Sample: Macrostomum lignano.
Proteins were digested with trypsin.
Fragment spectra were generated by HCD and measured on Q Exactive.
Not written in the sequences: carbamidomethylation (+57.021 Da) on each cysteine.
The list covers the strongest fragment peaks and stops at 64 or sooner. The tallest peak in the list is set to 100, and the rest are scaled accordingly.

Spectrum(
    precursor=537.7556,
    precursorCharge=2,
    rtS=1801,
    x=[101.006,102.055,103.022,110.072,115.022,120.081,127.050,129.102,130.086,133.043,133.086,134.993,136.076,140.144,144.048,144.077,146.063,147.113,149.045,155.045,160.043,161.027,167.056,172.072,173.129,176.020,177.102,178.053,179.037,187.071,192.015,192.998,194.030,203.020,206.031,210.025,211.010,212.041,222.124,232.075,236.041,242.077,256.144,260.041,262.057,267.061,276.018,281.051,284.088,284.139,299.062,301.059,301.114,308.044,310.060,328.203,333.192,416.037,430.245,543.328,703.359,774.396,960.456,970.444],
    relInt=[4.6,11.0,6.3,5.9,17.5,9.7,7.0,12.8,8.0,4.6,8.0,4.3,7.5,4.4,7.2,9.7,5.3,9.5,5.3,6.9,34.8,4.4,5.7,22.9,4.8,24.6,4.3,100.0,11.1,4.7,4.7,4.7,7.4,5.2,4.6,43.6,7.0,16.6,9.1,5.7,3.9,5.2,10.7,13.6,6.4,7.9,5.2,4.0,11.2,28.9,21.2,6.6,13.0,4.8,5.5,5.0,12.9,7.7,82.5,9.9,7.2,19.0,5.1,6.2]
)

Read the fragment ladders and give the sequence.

Taking the precursor at m/z 537.7556 with its charge of 2+, we get a neutral mass of 1073.497 Da.

Series: y; read from: C-terminus; start: water plus a proton (19.018):
y1 147.113: +128.095 = K
y2 333.192: +186.079 = W
y3 430.245: +97.053 = P
y4 543.328: +113.083 = L/I
y5 703.359: +160.031 = C(+57.02)
y6 774.396: +71.037 = A
y 960.456: +186.060 = a gap, perhaps W, or A + D, or E + G
Gap from the last y ion to MH+: 114.05 = N

Take a proton (1.007) as the start and read the b series from the N-terminus:
b2 172.072: +171.065 = a gap, perhaps G + N
b3 301.114: +129.042 = E

Given the precursor mass, the b ion at 172.072 and the y ion at 960.456 break bonds that are 57.02 apart: G

NGEACIPWK matches; calculated mass 1073.496 Da. The ladders do not distinguish L from I.

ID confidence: firm
Interpreted peaks:
Imm-E 102.055
y1-H2O 129.102
y1-NH3 130.086
Imm-C(cam) 133.043
a2 144.077
y1 147.113
b2-NH3 155.045
b2 172.072
b3-NH3 284.088
b3 301.114
y2 333.192
y3 430.245
y4 543.328
y5 703.359
y6 774.396
y8 960.456